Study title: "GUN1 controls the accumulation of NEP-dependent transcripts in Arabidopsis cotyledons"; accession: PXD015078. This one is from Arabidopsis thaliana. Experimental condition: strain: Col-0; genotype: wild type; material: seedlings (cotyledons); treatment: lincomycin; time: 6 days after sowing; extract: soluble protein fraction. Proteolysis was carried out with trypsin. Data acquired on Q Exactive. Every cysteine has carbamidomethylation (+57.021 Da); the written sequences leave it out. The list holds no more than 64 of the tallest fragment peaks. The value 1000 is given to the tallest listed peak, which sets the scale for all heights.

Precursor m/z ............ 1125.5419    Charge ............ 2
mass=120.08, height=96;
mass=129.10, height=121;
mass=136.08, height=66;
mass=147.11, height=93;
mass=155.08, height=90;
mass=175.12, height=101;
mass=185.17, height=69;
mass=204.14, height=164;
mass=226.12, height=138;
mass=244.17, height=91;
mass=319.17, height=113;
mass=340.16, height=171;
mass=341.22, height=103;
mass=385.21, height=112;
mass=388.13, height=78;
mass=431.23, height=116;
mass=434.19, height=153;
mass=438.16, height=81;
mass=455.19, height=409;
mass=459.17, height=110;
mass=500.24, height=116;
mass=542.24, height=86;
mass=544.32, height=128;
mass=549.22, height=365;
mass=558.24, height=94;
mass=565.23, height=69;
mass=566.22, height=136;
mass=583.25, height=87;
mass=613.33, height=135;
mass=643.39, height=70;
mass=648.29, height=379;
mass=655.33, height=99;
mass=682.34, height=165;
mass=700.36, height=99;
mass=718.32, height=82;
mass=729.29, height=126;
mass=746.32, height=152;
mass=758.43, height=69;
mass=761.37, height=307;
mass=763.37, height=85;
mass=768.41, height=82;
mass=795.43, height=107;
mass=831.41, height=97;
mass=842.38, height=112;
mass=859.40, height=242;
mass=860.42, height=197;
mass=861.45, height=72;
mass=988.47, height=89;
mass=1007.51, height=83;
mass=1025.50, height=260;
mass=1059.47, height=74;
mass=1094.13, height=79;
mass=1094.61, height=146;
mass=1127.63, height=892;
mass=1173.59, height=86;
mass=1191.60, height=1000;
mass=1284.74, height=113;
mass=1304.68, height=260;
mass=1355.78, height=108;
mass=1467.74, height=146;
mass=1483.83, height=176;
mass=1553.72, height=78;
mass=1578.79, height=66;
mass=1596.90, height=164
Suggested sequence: AEPGANDQYLPSFVIVDDN(deam)GK
Conf.: 99%
Theoretical neutral mass: 2249.0488 Da
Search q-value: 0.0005
From protein: Probable 2,3-bisphosphoglycerate-independent phosphoglycerate mutase 2 (PGM2, Q9M9K1)
Residues: 250-270
Taxon: Arabidopsis thaliana
Order taken from the database: A1-E2, P3-Q8, P11-S12, F13-V14
Peak identities:
ion	m/z
immonium F	120.08
y1-18	129.10
immonium Y	136.08
y1	147.11
y2	204.14
int PGA	226.12
y3	319.17
int PGAN	340.16
int PSFV	431.23
y4	434.19
int PGAND	455.19
int PSFVI	544.32
y5	549.22
int PGANDQ	583.25
int PSFVIV	643.39
y6	648.29
y7	761.37
y9	1007.51
y19^2+	1025.50
b10	1059.47
y11-18	1173.59
y11	1191.60
y12	1304.68
y13	1467.74
y14-17	1578.79